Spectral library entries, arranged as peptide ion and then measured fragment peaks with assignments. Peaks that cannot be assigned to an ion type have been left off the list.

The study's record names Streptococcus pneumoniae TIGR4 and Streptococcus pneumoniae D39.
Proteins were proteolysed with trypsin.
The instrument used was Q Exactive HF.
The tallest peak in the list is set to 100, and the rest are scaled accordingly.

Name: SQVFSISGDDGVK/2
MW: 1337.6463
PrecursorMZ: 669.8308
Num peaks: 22
101.071 3 immonium Q
120.081 11 immonium F
129.102 8 y1-H2O
130.086 7 y1-NH3
147.114 14 y1
188.103 4 a2
199.070 9 b2-NH3
216.098 100 b2
219.148 5 VF-CO internal
235.108 3 FS internal
247.142 3 VF internal
260.089 3 SGD internal
298.139 4 b3-NH3
303.202 16 y3
315.166 20 b3
418.234 14 y4
590.269 9 y6
677.309 23 y7
790.391 9 y8
877.427 20 y9
1024.495 18 y10
1123.549 7 y11
Posterior probability: 99%